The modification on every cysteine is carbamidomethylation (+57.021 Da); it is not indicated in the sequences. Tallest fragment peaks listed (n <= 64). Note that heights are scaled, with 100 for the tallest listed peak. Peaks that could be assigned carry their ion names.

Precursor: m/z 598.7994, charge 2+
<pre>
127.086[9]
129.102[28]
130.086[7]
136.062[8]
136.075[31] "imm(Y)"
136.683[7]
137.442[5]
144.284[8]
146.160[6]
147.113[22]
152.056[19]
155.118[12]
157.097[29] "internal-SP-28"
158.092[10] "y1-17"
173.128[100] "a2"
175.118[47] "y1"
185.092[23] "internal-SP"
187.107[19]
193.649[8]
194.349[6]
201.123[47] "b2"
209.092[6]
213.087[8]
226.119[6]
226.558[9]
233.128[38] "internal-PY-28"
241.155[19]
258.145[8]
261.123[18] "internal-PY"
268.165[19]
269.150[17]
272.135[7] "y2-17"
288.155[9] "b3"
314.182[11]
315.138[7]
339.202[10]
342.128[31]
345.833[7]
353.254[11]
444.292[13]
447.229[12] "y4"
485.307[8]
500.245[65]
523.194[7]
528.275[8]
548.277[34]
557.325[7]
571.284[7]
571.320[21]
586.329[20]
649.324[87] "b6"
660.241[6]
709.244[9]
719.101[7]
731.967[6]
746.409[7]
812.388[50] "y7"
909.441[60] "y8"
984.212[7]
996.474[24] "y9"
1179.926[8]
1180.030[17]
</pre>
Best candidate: SLSPYTTSANR
Certainty: 99%
Elemental formula: C50H81N15O19; Precursor error: +0.8 ppm; Explained intensity: 50%; Cleavages seen: 6 of 10; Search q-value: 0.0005; Source protein: Metastasis-associated protein MTA2 (MTA2, O94776); Residues: 433-443; Taxon: Homo sapiens; Termini: one end was not made by the enzyme

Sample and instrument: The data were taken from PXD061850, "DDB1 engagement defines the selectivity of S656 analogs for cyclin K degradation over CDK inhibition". Organism of origin: Homo sapiens. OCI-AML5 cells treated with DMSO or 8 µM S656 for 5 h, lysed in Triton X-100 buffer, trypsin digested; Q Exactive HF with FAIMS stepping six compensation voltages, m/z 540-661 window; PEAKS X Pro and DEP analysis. Sample conditions: strain: OCI-AML5; material: cells. The enzyme used for digestion was trypsin. The mass spectrometer used was Q Exactive HF, with HCD as the fragmentation method.